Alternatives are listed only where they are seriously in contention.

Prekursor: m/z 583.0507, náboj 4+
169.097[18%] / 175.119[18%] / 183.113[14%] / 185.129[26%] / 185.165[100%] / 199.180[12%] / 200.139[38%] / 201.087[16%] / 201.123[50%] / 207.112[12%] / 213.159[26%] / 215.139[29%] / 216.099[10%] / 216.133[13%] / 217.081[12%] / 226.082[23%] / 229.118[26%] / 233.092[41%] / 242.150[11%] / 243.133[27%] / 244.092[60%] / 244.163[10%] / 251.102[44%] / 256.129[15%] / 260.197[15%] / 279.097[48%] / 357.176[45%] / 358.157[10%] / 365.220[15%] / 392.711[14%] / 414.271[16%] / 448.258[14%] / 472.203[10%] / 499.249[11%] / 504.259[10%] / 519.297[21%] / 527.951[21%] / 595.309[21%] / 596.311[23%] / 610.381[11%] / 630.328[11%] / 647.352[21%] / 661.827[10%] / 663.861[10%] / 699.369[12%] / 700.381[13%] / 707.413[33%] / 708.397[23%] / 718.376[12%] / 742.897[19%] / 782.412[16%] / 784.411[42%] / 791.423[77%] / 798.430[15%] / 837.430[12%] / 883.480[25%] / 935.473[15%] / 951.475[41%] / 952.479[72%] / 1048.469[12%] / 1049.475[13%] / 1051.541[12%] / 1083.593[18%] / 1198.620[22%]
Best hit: YDLENLPASKDSIVHQAGMLK
Confidence: 99%
Modified residues: none
Theoretical neutral mass: 2328.1784 Da
Error: -2.0 ppm
From protein: Actin-related protein 2/3 complex subunit 2 (ARPC2, O15144)
Protein positions: 97-117
Organism: Homo sapiens
Neutral mass: 2328.174 Da
Labelled peaks: 791.423 is y15(2+), 279.097 is b2, 357.176 is int. LEN, 251.102 is a2, 784.411 is y7, 883.480 is y8, 1198.620 is y11, 519.297 is y5, 647.352 is y6, 527.951 is y15(3+), 742.897 is y14(2+), 1083.593 is y10, 782.412 is y15-18(2+), 260.197 is y2, 256.129 is int. PAS, 448.258 is y4, 392.711 is y7(2+), 630.328 is y6-17, 499.249 is int. PASKD, 358.157 is int. DLE, 472.203 is int. DLEN, 663.861 is y12(2+)

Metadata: Derived from Homo sapiens. Leukocyte subsets isolated from blood by positive magnetic enrichment of CD14, CD4, CD8, CD19 and CD56; quantitative proteome analysis by LC-MS/MS on a Q Exactive. Experimental condition: clinical group: rheumatoid arthritis; material: CD4+ T cells; treatment: tocilizumab; time: 4 months; method: LC-MS/MS Q Exactive. How were the ions fragmented? By HCD.